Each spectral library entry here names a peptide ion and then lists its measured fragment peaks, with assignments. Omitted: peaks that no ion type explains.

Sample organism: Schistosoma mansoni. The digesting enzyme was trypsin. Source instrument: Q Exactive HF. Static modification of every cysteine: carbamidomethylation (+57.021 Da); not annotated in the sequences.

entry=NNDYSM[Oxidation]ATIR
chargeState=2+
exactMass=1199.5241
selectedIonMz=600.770
idx | ProductMz | Abundance | ion
----- | ----- | ----- | -----
1 | 86.10 | 33.8 | immonium L/I
2 | 87.06 | 18.8 | a1
3 | 88.04 | 21.0 | immonium D
4 | 136.08 | 71.7 | immonium Y
5 | 175.12 | 44.4 | y1
6 | 212.07 | 33.3 | b2-NH3
7 | 229.09 | 27.4 | b2
8 | 288.20 | 14.1 | y2
9 | 327.09 | 16.2 | b3-NH3
10 | 344.12 | 7.5 | b3
11 | 389.25 | 9.8 | y3
12 | 460.29 | 27.0 | y4
13 | 607.32 | 13.5 | y5
14 | 630.36 | 100.0 | y6-CH4SO
15 | 694.36 | 76.2 | y6
16 | 793.42 | 95.8 | y7-CH4SO
17 | 857.42 | 53.2 | y7
18 | 908.45 | 56.5 | y8-CH4SO
19 | 972.44 | 20.2 | y8
//
Confidence in the match: 0.99

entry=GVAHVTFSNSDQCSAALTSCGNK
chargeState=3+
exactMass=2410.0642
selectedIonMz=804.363
idx | ProductMz | Abundance | ion
----- | ----- | ----- | -----
1 | 318.18 | 15.8 | y3
2 | 319.11 | 13.4 | internal CSA
3 | 436.27 | 17.0 | a5
4 | 464.26 | 19.8 | b5
5 | 478.21 | 21.6 | y4
6 | 565.24 | 34.6 | y5
7 | 666.29 | 80.6 | y6
8 | 712.37 | 27.5 | b7
9 | 779.37 | 74.9 | y7
10 | 850.41 | 100.0 | y8
11 | 913.45 | 21.2 | b9
12 | 921.44 | 18.8 | y9
13 | 1000.48 | 19.0 | b10
14 | 1008.47 | 59.1 | y10
//
Confidence in the match: 0.99

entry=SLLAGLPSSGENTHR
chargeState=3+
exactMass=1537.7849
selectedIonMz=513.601
idx | ProductMz | Abundance | ion
----- | ----- | ----- | -----
1 | 110.07 | 3.1 | immonium H
2 | 157.10 | 7.3 | internal PS-CO
3 | 157.13 | 5.0 | internal LA-CO
4 | 173.13 | 62.0 | a2
5 | 175.12 | 10.3 | y1
6 | 185.09 | 5.6 | internal PS
7 | 185.13 | 10.2 | internal LA
8 | 201.12 | 26.7 | b2
9 | 242.15 | 24.3 | internal LAG
10 | 312.18 | 4.2 | y2
11 | 314.21 | 5.5 | b3
12 | 413.23 | 1.7 | y3
13 | 527.27 | 6.8 | y4
14 | 656.31 | 1.7 | y5
15 | 713.33 | 12.6 | y6
16 | 800.36 | 30.3 | y7
17 | 869.39 | 2.2 | y8-H2O
18 | 887.39 | 42.3 | y8
19 | 966.44 | 2.2 | y9-H2O
20 | 984.45 | 100.0 | y9
//
Confidence in the match: 0.99